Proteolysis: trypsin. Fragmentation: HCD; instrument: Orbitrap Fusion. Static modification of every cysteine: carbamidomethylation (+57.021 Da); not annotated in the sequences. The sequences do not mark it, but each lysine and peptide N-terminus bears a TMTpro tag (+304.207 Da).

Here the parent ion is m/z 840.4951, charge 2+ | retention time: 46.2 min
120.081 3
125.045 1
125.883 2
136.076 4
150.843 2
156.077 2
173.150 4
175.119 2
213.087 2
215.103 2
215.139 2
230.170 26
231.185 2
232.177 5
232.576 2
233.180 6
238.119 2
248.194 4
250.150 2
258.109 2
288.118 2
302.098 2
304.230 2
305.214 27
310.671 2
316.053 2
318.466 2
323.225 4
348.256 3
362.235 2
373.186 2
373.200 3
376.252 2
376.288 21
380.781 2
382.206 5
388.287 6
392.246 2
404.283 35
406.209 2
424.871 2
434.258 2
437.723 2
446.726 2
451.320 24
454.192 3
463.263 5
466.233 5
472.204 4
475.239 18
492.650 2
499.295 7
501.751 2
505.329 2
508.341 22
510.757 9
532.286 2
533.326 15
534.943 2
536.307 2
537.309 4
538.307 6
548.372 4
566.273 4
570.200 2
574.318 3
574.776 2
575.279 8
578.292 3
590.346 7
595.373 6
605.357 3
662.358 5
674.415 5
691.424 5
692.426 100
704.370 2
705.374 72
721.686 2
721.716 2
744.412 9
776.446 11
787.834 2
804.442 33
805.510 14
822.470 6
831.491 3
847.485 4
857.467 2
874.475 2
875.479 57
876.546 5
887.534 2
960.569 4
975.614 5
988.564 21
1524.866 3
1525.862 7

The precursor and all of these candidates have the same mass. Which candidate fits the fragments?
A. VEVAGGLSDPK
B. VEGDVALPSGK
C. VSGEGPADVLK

(B)

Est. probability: 99%
Peak identities: y1 (451.320), y2 (508.341), y3 (595.373), y4 (692.426), y5 (805.510), y6 (876.546), y7 (975.614), b1 (404.283), b2 (533.326), b3 (590.346), b4 (705.374), b5 (804.442), b6 (875.479), b7 (988.564), y4-H2O (674.415), y8-NH3²⁺ (537.309), b6-H2O (857.467), a1 (376.288), a2 (505.329), a5 (776.446), a6 (847.485), a7 (960.569), parent-H2O²⁺ (831.491), int DV (215.103), int EGD (302.098), intact tag (305.214)